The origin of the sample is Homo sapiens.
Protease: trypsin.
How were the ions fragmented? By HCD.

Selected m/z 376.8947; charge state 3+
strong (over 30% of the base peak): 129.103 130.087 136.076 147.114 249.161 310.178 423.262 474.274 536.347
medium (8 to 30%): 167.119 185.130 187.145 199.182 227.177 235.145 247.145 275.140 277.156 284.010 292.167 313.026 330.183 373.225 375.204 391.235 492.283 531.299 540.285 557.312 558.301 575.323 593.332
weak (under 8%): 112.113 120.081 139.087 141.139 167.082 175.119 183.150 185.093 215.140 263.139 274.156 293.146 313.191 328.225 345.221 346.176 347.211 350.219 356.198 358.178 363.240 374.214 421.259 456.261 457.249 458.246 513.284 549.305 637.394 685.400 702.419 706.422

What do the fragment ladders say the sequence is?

With a charge of 3+, the precursor at m/z 376.8947 amounts to 1127.662 Da as a neutral molecule.

y-ion ladder, read starting at the C-terminus, from H2O plus a proton (19.018):
y1 147.114: +128.096 = K
y2 310.178: +163.064 = Y
y3 423.262: +113.084 = L/I
y4 536.347: +113.085 = L/I
y5 637.394: +101.047 = T
Gap from the last y ion to MH+: 491.28 = an open gap

For the b series, read from the N-terminus and start from a proton (1.007):
b2 292.167: +291.160 = a gap (could be K + Y, in either order)
b3 391.235: +99.068 = V
b4 492.283: +101.048 = T
b5 593.332: +101.049 = T
b6 706.422: +113.090 = L/I
Remaining mass between the last b ion and MH+ - H2O: 404.24 = an open gap

These singly charged ions give only part of the sequence: (291.160 Da)VTTLLYK. Any L could be I.

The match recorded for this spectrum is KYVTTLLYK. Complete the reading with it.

291.160 Da is KY, whose residues add up to 291.158.
Whole peptide: calculated 1127.659 Da, measured 1127.662.

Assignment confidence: firm, 99%
Marked peaks:
310.178,y2
129.103,y1-H2O
423.262,y3
147.114,y1
136.076,imm(Y)
474.274,b4-H2O
130.087,y1-NH3
249.161,internal LY-CO
536.347,y4
292.167,b2
373.225,b3-H2O
575.323,b5-H2O
593.332,b5
275.140,b2-NH3
391.235,b3
235.145,internal YV-CO
199.182,internal LL-CO
187.145,internal TL-CO
227.177,internal LL
492.283,b4
277.156,internal LY
374.214,b3-NH3
274.156,b2-H2O
706.422,b6
263.139,internal YV
215.140,internal TL
637.394,y5
363.240,a3
328.225,internal TLL